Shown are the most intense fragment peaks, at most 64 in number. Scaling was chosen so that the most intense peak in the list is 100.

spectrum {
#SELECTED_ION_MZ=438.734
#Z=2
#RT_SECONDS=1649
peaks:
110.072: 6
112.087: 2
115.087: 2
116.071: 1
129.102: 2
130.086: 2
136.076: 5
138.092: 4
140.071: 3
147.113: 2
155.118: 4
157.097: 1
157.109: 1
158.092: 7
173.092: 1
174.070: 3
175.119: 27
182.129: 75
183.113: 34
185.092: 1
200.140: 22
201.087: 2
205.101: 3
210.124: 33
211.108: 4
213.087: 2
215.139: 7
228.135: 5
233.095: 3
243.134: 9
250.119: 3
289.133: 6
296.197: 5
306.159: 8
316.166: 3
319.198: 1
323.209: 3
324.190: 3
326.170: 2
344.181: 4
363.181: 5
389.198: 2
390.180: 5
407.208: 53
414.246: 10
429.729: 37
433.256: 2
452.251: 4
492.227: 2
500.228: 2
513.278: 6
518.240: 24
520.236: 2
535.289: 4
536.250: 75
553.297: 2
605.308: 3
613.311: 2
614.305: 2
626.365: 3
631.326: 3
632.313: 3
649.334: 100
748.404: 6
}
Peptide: QVIETMR, very strong
Chemical formula: C36H65N11O12S
Theoretical neutral mass: 875.4535 Da
Taxon: Homo sapiens
Neutral mass: 875.453 Da
Assignments:
y(1)+: 175.119
y(2)+: 306.159
y(3)+: 407.208
y(4)+: 536.250
y(5)+: 649.334
y(6)+: 748.404
b(2)+: 228.135
y(1)-H2O+: 157.109
y(1)-NH3+: 158.092
y(2)-NH3+: 289.133
y(3)-H2O+: 389.198
y(3)-NH3+: 390.180
y(4)-H2O+: 518.240
y(5)-H2O+: 631.326
y(5)-NH3+: 632.313
y(5)-H2O++: 316.166
b(2)-H2O+: 210.124
b(2)-NH3+: 211.108
b(3)-H2O+: 323.209
b(3)-NH3+: 324.190
b(4)-H2O+: 452.251
b(5)-H2O+: 553.297
a(2)+: 200.140
parent-H2O++: 429.729
internal-TM-CO: 205.101
internal-IE-CO: 215.139
internal-TM: 233.095
internal-IE: 243.134
internal-IET-H2O: 326.170
internal-IET: 344.181
imm(R-NH3): 112.087

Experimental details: The sample was sourced from Homo sapiens. The enzyme used for digestion was trypsin. Fragmentation by HCD.